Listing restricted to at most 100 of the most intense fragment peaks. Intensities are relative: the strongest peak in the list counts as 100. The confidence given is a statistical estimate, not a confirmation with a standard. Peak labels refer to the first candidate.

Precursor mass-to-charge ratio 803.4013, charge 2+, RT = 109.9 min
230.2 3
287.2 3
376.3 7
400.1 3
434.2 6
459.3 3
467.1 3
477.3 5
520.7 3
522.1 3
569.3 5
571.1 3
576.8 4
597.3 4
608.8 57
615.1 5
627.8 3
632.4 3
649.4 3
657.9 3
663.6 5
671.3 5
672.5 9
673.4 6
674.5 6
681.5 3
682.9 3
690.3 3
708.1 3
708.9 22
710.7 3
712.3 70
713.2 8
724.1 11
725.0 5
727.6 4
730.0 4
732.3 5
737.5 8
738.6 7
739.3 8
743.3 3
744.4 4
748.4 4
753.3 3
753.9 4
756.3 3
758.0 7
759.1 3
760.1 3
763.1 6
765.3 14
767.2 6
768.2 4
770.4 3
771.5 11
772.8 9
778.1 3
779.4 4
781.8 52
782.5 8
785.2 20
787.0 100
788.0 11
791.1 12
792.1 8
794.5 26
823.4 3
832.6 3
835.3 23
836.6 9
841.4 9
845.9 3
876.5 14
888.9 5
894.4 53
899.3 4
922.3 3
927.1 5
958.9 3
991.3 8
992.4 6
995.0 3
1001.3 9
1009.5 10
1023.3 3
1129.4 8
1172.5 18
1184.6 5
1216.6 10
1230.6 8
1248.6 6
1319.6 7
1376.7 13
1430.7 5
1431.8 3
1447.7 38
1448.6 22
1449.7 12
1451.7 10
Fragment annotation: {"y1 +K[+229.1629]": 376.3, "y2 +T": 477.3, "y4 +C[+57.0215]Q": 765.3, "y5 +E": 894.4, "y6 +D": 1009.5, "y7 +Y": 1172.5, "y8 +F": 1319.6, "b1 +[+229.1629]-G": 287.2, "b2 +F": 434.2, "b3 +Y": 597.3, "b4 +D": 712.3, "b5 +E": 841.4, "b6 +C[+57.0215]": 1001.3, "b7 +Q": 1129.4, "b8 +T": 1230.6, "y2-18": 459.3, "y4-17": 748.4, "b5-18": 823.4, "a3": 569.3, "precursor-18^2": 794.5, "b4+i": 713.2}
Candidate sequences:
#1 [+229.1629]-GFYDEC[+57.0215]QTK[+229.1629] | 99%
Modifications: a TMT 6/10/11-plex tag on the N-terminus, carbamidomethylation on C6 and a TMT 6/10/11-plex tag on K9
Theoretical neutral mass: 1604.7910 Da
Mass error: -1.9 ppm
Explained intensity: 28%
Protein: Serine/threonine-protein phosphatase 6 catalytic subunit (Ppp6c, Q64620)
Protein's organism: Rattus norvegicus
Specificity: one end was not made by the enzyme
Residues whose order the peaks leave open: none

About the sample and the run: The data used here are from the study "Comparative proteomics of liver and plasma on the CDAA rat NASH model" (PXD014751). Derived from Rattus norvegicus. Digestion was done with trypsin. Measured on Orbitrap Fusion Lumos (CID). MS2 resolution: low (0.5 m/z tolerance).